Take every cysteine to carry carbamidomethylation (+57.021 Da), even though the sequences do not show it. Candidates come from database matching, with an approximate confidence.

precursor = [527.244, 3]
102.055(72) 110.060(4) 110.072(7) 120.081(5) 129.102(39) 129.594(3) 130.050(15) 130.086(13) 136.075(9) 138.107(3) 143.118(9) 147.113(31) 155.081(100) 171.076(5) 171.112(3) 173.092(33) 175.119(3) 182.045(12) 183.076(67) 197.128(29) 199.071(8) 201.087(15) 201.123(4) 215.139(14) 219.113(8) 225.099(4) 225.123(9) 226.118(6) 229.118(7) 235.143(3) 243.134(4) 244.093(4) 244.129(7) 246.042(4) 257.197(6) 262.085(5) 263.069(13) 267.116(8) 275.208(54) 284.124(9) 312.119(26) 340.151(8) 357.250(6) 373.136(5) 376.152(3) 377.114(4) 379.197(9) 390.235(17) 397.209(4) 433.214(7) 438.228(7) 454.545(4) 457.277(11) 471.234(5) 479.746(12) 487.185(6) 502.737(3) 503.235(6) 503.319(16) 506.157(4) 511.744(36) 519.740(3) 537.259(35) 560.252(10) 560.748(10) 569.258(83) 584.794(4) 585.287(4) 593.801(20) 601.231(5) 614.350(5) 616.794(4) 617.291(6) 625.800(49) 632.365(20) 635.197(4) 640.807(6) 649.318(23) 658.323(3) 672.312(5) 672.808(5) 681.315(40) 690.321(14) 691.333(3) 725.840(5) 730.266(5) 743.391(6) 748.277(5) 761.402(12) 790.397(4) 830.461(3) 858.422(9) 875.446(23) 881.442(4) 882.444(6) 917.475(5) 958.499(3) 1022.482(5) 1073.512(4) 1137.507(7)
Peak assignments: y9^2+ 569.258, a1 102.055, b2-18 183.076, y2 275.208, y10^2+ 625.800, y11-18^2+ 681.315, y1-18 129.102, y8^2+ 511.744, y9-64^2+ 537.259, a2 173.092, y1 147.113, b3-18 312.119, y7 875.446, y10-64^2+ 593.801, y5 632.365, y3 390.235, y4 503.319, b2 201.087, int. EL-28 215.139, y11^2+ 690.321, y1-17 130.086, int. DM(+15.99) 263.069, y6 761.402, y8-64^2+ 479.746, y9-17^2+ 560.748, y9-18^2+ 560.252, int. EL-18 225.123, y7-17 858.422, int. LD 229.118, int. DK 244.129, y9 1137.507, y7^2+ 438.228, y2-18 257.197, y8-17^2+ 503.235, y10-17^2+ 617.291, y6-18 743.391, y5-18 614.350, int. NEE 373.136, y12^2+ 725.840, int. M(+15.99)N 262.085, y8 1022.482, y9-64 1073.512, int. NE 244.093, int. DM(+15.99)N 377.114, y10-18^2+ 616.794, int. DM(+15.99)NE 506.157, int. EL 243.134, int. LD-28 201.123, y11-64^2+ 658.323, y2^2+ 138.107, int. LDM(+15.99) 376.152, y2-17^2+ 129.594, y8-18^2+ 502.737
Leading candidate: EAELDM(+15.99)NEELDKK
Certainty: 99%
Chemical formula: C64H106N16O28S; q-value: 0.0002; From protein: Platelet-activating factor acetylhydrolase IB subunit beta (Pafah1b1, P63005); Location: 34-46; Species: Mus musculus; Measured neutral mass: 1578.710 Da; Order taken from the database: none

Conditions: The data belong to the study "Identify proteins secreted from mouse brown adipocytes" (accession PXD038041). Derived from Mus musculus. The study looked for proteins secreted by brown adipocytes that could drive browning of white fat. Serum-free conditioned medium from differentiated immortalized mouse brown adipocytes was concentrated and profiled by gel-based LC-MS/MS proteomics to catalogue secreted proteins. The proteins were cleaved with trypsin. Measurements were performed with Q Exactive as the instrument.